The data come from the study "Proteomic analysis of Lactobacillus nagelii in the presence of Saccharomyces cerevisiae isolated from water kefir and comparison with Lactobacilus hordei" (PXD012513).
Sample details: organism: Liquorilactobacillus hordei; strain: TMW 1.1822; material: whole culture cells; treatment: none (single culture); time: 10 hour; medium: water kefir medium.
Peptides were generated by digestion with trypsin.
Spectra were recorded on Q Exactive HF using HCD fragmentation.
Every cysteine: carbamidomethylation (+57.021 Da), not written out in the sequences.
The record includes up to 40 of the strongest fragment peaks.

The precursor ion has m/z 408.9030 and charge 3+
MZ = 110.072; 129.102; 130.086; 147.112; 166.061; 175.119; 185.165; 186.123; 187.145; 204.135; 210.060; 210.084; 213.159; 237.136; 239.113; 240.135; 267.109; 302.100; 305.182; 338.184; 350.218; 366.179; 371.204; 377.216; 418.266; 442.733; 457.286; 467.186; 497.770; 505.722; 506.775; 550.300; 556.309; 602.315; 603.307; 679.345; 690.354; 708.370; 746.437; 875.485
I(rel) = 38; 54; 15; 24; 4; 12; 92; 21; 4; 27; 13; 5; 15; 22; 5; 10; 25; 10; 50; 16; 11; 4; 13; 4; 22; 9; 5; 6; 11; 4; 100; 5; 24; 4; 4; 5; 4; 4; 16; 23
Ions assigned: {"y1+ +K": 147.112, "y2+ +G": 204.135, "y3+ +T": 305.182, "y4+ +I": 418.266, "y7+ +AEK": 746.437, "y8+ +E": 875.485, "y9++ +H": 506.775, "y9+++": 338.184, "y10++ +V": 556.309, "b2+ +LV": 213.159, "b3+ +H": 350.218, "b4++ +E": 240.135, "b5+ +A": 550.300, "b6+ +E": 679.345, "y1-H2O+": 129.102, "y1-NH3+": 130.086, "y2-H2O+": 186.123, "y9-H2O++": 497.770, "a2+": 185.165, "VH internal": 237.136, "HE-CO internal": 239.113, "HE internal": 267.109, "VHE internal": 366.179, "HEAE internal": 467.186, "H immonium": 110.072}
Putative peptide: LVHEAEKITGK
Est. probability: 99%
Elemental formula: C54H93N15O17; Error: -0.2 ppm; Share of listed intensity explained: 86%; Bonds covered: 10 of 10; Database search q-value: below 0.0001; Observed mass: 1223.687 Da